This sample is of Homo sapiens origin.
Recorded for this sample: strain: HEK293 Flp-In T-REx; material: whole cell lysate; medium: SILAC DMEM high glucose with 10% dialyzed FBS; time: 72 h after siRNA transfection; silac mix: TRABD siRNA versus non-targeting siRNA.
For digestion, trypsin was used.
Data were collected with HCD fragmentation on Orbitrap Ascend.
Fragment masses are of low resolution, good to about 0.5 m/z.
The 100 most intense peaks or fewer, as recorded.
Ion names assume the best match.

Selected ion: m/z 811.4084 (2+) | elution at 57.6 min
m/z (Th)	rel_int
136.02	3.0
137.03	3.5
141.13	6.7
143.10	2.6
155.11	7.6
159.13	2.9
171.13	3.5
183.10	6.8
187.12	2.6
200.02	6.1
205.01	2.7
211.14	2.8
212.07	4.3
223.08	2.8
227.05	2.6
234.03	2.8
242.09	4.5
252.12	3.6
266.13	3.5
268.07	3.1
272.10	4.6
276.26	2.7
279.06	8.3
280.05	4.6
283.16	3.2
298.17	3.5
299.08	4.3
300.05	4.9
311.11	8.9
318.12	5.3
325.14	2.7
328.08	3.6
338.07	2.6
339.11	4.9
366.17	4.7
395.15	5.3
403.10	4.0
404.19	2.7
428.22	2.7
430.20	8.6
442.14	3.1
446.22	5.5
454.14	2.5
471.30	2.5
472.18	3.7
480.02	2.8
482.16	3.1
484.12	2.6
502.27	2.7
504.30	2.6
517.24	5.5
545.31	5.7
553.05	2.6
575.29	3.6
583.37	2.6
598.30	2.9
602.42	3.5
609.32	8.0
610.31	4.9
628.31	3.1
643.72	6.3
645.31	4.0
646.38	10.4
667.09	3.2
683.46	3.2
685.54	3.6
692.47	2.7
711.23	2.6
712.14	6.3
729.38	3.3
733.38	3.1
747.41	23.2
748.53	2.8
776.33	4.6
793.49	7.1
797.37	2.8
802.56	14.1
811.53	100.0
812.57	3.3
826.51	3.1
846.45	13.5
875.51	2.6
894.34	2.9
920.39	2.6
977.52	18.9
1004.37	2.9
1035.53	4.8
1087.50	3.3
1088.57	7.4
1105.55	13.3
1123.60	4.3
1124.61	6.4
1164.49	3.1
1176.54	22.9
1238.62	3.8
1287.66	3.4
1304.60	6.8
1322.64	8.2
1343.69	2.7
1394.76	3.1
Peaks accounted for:
mz,ion
155.11,y1 +K[+8.0142]
283.16,y2 +Q
430.20,y3 +F
545.31,y4 +D
646.38,y5 +T
747.41,y6 +T
846.45,y7 +V
977.52,y8 +M
1105.55,y9 +Q
1176.54,y10 +A
1304.60,y11 +Q
205.01,b2 +FG
318.12,b3 +I
446.22,b4 +Q
517.24,b5 +A
645.31,b6 +Q
776.33,b7 +M
875.51,b8 +V
266.13,y2-17
1087.50,y9-18
1287.66,y11-17
187.12,b2-18
428.22,b4-18
1322.64,b12-17
802.56,precursor-18(2+)
748.53,y6 M+1
Possible identities:
1. FGIQAQMVTTDFQK[+8.0142], probability 99%
Modifications: a heavy SILAC label on K14
Chemical formula: C66[13C]6H112N16[15N]2O22S
Error: -2.4 ppm
Backbone bonds with an ion: 12 of 13
Protein match: Proteasome subunit beta type-3 (PSMB3, P49720)
Position in protein: 28-41
Order not fixed by the main ion series: F1-G2